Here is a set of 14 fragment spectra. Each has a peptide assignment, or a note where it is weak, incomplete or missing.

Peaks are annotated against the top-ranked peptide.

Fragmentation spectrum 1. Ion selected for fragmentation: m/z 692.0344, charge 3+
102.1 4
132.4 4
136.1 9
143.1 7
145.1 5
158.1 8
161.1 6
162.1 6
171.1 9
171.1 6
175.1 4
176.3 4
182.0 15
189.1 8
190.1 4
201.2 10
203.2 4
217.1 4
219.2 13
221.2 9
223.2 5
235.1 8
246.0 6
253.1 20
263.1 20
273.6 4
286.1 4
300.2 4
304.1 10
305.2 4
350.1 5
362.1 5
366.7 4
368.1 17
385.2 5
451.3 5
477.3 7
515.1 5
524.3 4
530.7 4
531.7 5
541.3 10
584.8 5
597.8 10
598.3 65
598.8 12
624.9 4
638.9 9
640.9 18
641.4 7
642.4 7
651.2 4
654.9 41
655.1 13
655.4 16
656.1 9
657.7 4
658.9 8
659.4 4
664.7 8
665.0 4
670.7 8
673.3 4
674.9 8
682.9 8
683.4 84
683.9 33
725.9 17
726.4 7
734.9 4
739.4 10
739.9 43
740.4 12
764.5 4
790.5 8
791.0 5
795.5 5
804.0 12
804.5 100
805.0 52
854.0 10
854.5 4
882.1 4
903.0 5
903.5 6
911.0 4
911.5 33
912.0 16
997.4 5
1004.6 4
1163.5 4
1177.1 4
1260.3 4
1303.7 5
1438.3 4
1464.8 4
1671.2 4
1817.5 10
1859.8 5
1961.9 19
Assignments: 683.4 [y12++]; 598.3 [y10++]; 739.9 [y13++]; 654.9 [y11++]; 263.1 [b2++]; 136.1 [Y immonium]; 158.1 [y1-NH3+]; 726.4 [y14-H3PO4++]; 246.0 [y2+]; 362.1 [b1+]; 175.1 [y1+]
Putative peptide: [+304.2054]-GYAIGIIQLS[+79.9663]P[+15.9949]ESVAR (0.55); or [+304.2054]-GYAIGIIQLSP[+15.9949]ES[+79.9663]VAR (0.45)
The fragments leave the site open.

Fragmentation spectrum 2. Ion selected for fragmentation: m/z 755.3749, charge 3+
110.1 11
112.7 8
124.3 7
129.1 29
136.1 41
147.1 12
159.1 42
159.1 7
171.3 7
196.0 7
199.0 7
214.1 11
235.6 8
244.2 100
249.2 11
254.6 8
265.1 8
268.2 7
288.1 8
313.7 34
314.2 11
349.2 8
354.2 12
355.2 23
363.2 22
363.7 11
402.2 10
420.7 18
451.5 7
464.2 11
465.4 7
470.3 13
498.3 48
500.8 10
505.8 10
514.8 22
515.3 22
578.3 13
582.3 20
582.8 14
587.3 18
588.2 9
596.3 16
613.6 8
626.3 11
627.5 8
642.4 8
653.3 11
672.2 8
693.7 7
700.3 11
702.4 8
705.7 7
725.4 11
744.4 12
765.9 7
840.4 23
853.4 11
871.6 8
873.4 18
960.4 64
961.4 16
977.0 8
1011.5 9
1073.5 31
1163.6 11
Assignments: nothing assigned
Putative peptide: unassigned

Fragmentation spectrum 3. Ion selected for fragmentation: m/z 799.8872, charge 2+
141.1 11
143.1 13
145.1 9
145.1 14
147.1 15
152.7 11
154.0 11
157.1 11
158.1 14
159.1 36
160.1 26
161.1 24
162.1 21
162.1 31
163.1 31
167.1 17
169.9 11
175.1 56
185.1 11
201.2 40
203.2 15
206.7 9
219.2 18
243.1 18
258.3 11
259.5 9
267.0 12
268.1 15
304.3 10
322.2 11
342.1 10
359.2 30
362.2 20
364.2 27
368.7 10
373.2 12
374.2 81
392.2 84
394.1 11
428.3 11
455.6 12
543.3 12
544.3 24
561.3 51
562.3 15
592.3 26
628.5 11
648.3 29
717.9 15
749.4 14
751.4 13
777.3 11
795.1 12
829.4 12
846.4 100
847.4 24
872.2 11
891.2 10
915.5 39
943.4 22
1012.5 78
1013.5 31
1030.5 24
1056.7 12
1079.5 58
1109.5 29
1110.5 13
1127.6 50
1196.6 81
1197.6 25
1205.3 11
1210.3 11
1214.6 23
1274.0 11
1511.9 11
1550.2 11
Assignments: 846.4 [y8+]; 175.1 [y1+]; 561.3 [y5+]; 1127.6 [y11+]; 359.2 [y3-H2O+]; 648.3 [y6+ or b3-H2O+]; 1109.5 [y11-H2O+]; 847.4 [y8+ M+1]; 544.3 [y5-NH3+]; 1030.5 [y10+]; 562.3 [y5+ M+1]; 749.4 [y7+]; 158.1 [y1-NH3+]; 751.4 [prec-H3PO4++]; 543.3 [y5-H2O+]; 829.4 [y8-NH3+]; 157.1 [y1-H2O+]
Putative peptide: [+304.2054]-S[+79.9663]PPSPTSPSTTR (0.95)

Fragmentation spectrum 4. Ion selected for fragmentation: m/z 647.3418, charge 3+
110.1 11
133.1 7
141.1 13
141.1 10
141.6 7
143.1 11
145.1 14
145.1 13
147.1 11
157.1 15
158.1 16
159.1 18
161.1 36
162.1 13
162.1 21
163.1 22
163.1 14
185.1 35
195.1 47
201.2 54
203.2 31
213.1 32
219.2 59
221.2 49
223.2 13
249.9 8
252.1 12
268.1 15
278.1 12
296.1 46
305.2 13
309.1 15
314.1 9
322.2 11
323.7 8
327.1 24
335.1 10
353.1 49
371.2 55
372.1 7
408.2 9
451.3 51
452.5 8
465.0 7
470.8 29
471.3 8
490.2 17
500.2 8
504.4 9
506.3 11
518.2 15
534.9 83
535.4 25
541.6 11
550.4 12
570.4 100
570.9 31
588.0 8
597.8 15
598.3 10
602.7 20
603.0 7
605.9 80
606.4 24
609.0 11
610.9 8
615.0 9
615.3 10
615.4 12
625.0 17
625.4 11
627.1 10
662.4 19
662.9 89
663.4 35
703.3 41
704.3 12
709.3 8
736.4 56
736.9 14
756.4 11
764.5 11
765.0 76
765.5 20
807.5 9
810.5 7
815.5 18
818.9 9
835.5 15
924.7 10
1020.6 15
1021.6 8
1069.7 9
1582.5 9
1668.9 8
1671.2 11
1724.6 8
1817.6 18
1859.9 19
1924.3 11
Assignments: 570.4 [y7++]; 605.9 [y8++ or b9-H3PO4++]; 736.4 [b10-H2O++]; 451.3 [y1+]; 535.4 [b6++]; 662.4 [y9++]; 309.1 [b2++]; 615.0 [prec-H3PO4+++]; 1069.7 [b6+]; 452.5 [y1+ M+1]; 465.0 [b10-H3PO4+++]
Putative peptide: [+304.2054]-RRLAST[+79.9663]AAPT[+79.9663]K[+304.2054] (0.50); or [+304.2054]-RRLAS[+79.9663]TAAPT[+79.9663]K[+304.2054] (0.45)
The fragments leave the site open.

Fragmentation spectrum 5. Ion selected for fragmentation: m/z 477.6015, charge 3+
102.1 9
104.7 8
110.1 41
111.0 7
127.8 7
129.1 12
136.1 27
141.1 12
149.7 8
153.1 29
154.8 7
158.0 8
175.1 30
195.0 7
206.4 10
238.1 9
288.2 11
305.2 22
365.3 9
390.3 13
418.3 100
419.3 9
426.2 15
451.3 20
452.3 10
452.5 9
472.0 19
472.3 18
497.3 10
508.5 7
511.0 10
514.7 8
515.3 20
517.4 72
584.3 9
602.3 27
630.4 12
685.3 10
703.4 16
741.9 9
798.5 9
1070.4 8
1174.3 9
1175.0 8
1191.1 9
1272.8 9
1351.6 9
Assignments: 418.3 [y2+]; 517.4 [y3+]; 175.1 [y1+]; 472.0 [prec-H2O+++]; 390.3 [a1+]; 630.4 [y4+]; 288.2 [b2++]; 419.3 [y2+ M+1]; 365.3 [y5++]
Putative peptide: [+304.2054]-LRQVP[+15.9949]VY[+79.9663]R (0.90)

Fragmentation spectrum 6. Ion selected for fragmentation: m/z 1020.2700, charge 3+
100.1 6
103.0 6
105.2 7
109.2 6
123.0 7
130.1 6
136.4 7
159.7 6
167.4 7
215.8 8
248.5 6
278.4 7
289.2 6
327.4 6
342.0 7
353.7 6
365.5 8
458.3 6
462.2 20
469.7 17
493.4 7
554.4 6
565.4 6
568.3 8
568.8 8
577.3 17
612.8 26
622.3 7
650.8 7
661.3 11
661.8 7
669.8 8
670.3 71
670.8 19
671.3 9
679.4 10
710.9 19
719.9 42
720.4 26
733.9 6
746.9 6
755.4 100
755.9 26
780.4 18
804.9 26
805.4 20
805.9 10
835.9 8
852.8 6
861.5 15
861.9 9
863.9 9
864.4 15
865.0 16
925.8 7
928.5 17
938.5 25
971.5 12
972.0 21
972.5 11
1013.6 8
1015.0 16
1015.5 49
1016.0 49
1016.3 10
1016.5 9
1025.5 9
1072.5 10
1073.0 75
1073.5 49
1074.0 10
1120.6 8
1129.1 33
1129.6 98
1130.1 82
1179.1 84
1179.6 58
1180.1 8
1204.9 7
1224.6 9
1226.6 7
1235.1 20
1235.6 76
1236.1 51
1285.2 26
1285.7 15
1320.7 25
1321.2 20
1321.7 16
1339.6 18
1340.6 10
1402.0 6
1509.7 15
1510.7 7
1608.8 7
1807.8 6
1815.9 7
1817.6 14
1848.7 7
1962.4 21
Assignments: 755.4 [y10++]; 1129.6 [y14-H3PO4++]; 1235.6 [y15++]; 1015.5 [b13-H3PO4++ or y12-H3PO4++]; 1285.2 [y16++]; 612.8 [y7++]; 1320.7 [y8-NH3+]; 972.0 [y11++]; 1509.7 [y10+]; 861.5 [b10++]; 661.3 [y3+]; 1072.5 [b14-H3PO4++]; 1224.6 [y7+]; 1013.6 [y6-H3PO4+]; 1510.7 [y10+ M+1]; 733.9 [y13+++]
Putative peptide: [+304.2054]-AIVDRAWK[+304.2054]DGLIT[+79.9663]P[+15.9949]RIPK[+304.2054] at M+1 (0.75); or [+304.2054]-AIVDRAWK[+304.2054]DGLIT[+79.9663]PRIP[+15.9949]K[+304.2054] at M+1 (0.15)
The fragments leave the site open.

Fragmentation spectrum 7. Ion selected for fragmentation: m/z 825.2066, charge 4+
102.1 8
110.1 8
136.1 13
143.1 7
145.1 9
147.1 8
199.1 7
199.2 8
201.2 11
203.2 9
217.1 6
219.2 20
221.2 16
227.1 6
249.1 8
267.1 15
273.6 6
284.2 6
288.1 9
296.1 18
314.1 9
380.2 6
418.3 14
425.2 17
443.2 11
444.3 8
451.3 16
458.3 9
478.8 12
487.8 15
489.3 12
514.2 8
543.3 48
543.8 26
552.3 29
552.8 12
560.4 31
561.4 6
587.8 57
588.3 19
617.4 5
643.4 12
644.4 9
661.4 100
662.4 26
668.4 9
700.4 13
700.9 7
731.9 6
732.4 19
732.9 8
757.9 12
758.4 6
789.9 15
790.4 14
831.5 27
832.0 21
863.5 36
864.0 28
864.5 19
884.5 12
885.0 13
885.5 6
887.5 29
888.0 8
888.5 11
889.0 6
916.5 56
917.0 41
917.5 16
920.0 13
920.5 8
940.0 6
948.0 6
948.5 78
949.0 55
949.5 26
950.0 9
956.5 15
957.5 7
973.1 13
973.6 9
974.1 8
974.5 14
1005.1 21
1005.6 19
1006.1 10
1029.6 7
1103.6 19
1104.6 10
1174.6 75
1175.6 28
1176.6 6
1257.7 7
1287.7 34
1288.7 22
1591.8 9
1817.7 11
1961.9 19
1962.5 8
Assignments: nothing assigned
Putative peptide: unassigned

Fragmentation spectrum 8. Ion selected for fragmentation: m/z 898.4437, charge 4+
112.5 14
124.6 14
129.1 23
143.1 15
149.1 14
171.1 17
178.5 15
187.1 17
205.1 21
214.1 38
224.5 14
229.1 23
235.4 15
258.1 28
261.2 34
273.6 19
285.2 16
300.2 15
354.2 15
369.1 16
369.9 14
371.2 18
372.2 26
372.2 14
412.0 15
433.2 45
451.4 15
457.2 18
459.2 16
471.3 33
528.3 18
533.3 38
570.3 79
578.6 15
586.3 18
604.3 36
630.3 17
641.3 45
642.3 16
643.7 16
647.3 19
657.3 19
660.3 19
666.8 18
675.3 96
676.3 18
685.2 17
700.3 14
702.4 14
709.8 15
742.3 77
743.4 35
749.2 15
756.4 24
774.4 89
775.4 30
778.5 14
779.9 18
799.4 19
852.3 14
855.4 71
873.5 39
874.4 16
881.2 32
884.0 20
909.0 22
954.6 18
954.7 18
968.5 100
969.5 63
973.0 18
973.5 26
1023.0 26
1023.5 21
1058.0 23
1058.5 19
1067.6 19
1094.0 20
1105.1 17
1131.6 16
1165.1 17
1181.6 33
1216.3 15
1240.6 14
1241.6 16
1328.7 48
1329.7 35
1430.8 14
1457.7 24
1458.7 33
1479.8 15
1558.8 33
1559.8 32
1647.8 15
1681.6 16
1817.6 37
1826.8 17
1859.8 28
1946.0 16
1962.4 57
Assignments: 968.5 [y6+]; 774.4 [y11++]; 855.4 [y5+]; 969.5 [y6+ M+1]; 433.2 [b1+]; 873.5 [prec-H3PO4++++]; 533.3 [b5++]; 1457.7 [y22++]; 1023.5 [y15++]; 1058.5 [y16++]; 660.3 [y9++]; 973.0 [b13-H3PO4++]; 528.3 [y7++]; 1946.0 [y14+]; 749.2 [y17+++]
Putative peptide: [+304.2054]-QY[+79.9663]FP[+15.9949]EVT[+79.9663]EAVRELVETYSLDFAK[+304.2054]A at M+1 (0.95)

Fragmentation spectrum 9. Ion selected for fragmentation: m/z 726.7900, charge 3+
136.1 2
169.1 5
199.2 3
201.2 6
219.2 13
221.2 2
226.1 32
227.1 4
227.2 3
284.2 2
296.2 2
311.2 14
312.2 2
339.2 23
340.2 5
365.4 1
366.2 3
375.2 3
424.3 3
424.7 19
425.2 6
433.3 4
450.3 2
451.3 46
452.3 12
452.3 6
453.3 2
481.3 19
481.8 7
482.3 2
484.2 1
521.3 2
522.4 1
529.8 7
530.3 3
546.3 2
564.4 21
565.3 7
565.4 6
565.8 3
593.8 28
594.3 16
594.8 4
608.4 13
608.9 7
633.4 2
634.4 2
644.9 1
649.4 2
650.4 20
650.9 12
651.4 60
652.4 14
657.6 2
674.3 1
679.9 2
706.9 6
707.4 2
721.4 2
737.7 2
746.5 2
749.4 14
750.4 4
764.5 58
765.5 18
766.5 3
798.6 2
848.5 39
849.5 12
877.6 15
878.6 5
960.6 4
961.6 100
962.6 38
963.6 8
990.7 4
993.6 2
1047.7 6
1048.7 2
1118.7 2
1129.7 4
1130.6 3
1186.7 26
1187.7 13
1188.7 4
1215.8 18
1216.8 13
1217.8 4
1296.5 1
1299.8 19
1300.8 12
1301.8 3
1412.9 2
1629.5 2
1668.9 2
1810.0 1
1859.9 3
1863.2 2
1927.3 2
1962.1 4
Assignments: 651.4 [y3+]; 764.5 [y4+]; 451.3 [y1+]; 226.1 [y1++]; 564.4 [y2+]; 765.5 [y4+ M+1]; 877.6 [y5+]; 652.4 [y3+ M+1]; 452.3 [y1+ M+1]; 565.3 [y2+ M+1]; 878.6 [y5+ M+1]; 433.3 [y1-H2O+]; 990.7 [y6+]; 633.4 [y3-H2O+]; 1118.7 [y7+]; 546.3 [y2-H2O+]
Putative peptide: [+304.2054]-WHK[+304.2054]QLILSP[+15.9949]K[+304.2054] (0.99)

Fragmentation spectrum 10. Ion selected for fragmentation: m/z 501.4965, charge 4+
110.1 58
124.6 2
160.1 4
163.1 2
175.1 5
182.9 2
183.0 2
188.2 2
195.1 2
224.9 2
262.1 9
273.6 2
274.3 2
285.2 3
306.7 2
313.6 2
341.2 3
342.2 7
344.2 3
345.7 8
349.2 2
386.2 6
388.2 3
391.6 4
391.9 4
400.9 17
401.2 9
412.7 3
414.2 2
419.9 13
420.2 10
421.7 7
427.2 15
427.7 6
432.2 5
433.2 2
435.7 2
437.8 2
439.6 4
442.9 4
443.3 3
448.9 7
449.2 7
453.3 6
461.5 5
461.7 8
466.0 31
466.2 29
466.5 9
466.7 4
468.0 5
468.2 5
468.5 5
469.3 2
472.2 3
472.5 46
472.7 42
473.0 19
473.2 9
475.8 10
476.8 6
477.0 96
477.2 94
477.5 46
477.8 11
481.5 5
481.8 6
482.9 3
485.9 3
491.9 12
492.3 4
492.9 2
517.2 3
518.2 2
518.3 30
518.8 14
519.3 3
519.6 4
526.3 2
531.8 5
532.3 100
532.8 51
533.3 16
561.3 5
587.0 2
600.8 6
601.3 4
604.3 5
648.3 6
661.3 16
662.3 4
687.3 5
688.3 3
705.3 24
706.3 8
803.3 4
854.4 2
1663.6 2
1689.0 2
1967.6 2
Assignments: nothing assigned
Putative peptide: no peptide assigned

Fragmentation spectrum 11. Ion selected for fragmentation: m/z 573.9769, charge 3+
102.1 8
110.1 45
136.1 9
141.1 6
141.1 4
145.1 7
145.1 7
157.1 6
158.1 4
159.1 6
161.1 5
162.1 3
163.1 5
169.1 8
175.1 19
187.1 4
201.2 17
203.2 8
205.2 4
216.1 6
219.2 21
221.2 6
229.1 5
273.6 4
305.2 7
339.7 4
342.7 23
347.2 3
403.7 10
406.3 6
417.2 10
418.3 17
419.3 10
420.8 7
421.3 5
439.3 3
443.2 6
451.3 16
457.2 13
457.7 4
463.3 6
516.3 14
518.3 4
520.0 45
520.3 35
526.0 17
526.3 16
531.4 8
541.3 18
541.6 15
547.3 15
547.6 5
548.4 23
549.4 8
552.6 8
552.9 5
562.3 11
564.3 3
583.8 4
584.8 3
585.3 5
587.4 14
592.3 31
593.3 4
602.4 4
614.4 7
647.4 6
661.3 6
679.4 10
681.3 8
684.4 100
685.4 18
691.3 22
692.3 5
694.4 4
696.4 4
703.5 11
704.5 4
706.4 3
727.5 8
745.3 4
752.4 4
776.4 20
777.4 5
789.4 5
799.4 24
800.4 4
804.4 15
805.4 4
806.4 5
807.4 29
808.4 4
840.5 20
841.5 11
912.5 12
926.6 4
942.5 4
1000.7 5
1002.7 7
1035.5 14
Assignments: 807.4 [y5+]; 175.1 [y1+]; 418.3 [b1+]; 451.3 [y3+]; 457.2 [b6++]; 703.5 [b4+]; 136.1 [Y immonium]; 531.4 [b2+]; 694.4 [y4+]; 808.4 [y5+ M+1]; 704.5 [b4+ M+1]
Putative peptide: [+304.2054]-LLTAPP[+15.9949]IY[+79.9663]LYR (0.60); or [+304.2054]-LLT[+79.9663]APP[+15.9949]IYLYR (0.20); or [+304.2054]-LLT[+79.9663]AP[+15.9949]PIYLYR (0.05)
The fragments leave the site open.

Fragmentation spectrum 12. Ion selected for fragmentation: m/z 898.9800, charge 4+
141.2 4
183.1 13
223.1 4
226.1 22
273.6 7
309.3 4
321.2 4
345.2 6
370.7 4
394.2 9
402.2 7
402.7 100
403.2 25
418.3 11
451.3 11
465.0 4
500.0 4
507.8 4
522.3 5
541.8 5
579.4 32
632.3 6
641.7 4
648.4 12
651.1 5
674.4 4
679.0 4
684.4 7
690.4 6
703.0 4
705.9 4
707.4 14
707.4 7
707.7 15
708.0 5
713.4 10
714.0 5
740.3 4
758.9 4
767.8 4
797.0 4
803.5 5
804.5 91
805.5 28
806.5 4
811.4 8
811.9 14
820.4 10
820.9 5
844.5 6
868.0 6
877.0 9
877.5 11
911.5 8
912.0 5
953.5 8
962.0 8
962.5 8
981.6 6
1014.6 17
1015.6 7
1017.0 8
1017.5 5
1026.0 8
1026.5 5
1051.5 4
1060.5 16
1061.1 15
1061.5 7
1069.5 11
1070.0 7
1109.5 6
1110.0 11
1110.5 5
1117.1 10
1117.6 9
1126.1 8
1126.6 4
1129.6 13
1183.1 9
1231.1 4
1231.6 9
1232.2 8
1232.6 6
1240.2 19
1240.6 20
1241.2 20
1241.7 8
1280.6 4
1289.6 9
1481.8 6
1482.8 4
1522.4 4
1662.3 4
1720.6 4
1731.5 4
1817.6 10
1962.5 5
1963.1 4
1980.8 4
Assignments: nothing assigned
Putative peptide: not identified

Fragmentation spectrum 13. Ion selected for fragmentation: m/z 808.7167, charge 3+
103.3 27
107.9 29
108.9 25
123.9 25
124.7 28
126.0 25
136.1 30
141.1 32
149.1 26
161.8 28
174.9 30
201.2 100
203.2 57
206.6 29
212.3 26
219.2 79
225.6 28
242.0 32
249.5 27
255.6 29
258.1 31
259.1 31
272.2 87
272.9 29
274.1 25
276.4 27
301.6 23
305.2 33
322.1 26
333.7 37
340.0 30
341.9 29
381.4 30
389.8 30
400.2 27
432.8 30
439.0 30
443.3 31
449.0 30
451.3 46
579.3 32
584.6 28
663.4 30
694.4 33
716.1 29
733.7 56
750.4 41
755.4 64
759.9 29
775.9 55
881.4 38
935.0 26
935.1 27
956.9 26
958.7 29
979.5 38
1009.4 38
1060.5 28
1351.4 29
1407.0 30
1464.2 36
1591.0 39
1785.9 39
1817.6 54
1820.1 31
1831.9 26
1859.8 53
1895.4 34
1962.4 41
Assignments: nothing assigned
Putative peptide: unidentified

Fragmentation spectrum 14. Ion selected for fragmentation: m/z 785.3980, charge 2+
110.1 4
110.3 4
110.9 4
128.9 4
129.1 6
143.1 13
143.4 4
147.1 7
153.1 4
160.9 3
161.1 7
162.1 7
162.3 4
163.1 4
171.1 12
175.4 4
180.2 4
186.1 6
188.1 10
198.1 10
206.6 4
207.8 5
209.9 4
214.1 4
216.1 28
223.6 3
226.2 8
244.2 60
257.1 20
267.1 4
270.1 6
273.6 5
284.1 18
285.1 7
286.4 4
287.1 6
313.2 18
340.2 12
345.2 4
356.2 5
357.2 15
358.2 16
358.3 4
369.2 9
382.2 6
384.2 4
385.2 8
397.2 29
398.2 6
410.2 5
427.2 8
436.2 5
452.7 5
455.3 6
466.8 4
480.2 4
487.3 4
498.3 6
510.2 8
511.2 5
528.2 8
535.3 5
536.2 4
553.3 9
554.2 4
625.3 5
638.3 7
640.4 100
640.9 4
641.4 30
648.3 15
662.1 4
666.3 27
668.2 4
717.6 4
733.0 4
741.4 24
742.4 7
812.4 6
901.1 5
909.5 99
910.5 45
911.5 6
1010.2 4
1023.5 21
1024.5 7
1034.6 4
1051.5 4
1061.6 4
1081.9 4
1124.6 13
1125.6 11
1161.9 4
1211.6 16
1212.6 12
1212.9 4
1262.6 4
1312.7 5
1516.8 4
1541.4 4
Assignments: 640.4 [y5+]; 909.5 [y7+]; 910.5 [y7+ M+1]; 1023.5 [y8+]; 510.2 [y4-NH3+]; 1024.5 [y8+ M+1]; 186.1 [y1+]; 267.1 [y2-H2O+]
Putative peptide: [+304.2054]-EP[+15.9949]NRIP[+15.9949]ELVS[+79.9663] (0.75)

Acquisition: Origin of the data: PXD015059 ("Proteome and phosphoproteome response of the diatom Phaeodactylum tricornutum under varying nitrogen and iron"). The material is from Phaeodactylum tricornutum. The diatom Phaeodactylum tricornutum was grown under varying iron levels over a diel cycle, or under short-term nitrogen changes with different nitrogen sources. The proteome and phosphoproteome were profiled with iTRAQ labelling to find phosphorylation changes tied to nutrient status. Instrument = LTQ Orbitrap Velos. Fragment m/z values are accurate only to about 0.5.